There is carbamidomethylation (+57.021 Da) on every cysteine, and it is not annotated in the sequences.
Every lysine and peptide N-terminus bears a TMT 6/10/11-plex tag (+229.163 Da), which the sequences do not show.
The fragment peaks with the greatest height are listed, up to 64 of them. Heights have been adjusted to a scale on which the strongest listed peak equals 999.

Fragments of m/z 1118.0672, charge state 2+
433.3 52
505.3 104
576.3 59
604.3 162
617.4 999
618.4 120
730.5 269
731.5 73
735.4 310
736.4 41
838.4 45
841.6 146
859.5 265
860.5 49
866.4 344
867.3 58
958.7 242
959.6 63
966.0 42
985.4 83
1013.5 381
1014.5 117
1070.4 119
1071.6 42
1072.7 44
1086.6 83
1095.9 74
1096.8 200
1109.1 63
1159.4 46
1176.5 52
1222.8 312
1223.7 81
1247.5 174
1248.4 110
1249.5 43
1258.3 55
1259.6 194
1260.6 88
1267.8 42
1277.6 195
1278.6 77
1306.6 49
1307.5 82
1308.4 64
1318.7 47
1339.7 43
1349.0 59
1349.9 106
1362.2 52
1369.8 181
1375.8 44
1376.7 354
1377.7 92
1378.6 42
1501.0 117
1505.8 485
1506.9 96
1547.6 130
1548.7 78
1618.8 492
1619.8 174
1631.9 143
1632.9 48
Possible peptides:
#1 DCVMMFTYVELPSGK (almost certain)
Formula: C94[13C]8H161N19[15N]2O28S3
Theoretical neutral mass: 2234.1191 Da
Mass error: +0.3 ppm
Cleavages seen: 10 of 14
Protein: Integrin beta-5 (ITGB5, P18084)
Taxon: Homo sapiens
Precursor neutral mass: 2234.120 Da
Assigned peaks: 433.3 is y(2)+; 617.4 is y(4)+; 730.5 is y(5)+; 859.5 is y(6)+; 958.7 is y(7)+; 1222.8 is y(9)+; 1369.8 is y(10)+; 1501.0 is y(11)+; 1631.9 is y(12)+; 505.3 is b(2)+; 604.3 is b(3)+; 735.4 is b(4)+; 866.4 is b(5)+; 1013.5 is b(6)+; 1277.6 is b(8)+; 1376.7 is b(9)+; 1505.8 is b(10)+; 1618.8 is b(11)+; 841.6 is y(6)-H2O+; 1259.6 is b(8)-H2O+; 576.3 is a(3)+; 838.4 is a(5)+; 985.4 is a(6)+; 1086.6 is a(7)+; 1109.1 is prec-H2O++; 618.4 is y(4)+ 13C; 731.5 is y(5)+ 13C; 736.4 is b(4)+ 13C; 860.5 is y(6)+ 13C; 867.3 is b(5)+ 13C; 959.6 is y(7)+ 13C; 1014.5 is b(6)+ 13C; 1223.7 is y(9)+ 13C; 1260.6 is b(8)-H2O+ 13C; 1278.6 is b(8)+ 13C; 1377.7 is b(9)+ 13C; 1506.9 is b(10)+ 13C; 1619.8 is b(11)+ 13C; 1632.9 is y(12)+ 13C

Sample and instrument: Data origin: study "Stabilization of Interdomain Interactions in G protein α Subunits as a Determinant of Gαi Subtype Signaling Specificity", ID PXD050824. The sample is from Homo sapiens. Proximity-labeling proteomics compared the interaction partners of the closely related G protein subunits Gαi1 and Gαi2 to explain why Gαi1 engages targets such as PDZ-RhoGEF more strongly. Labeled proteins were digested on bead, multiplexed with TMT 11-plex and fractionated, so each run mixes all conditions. Enzyme: trypsin. Instrument = Orbitrap Fusion; fragmentation = CID. Fragment m/z values are accurate only to about 0.5.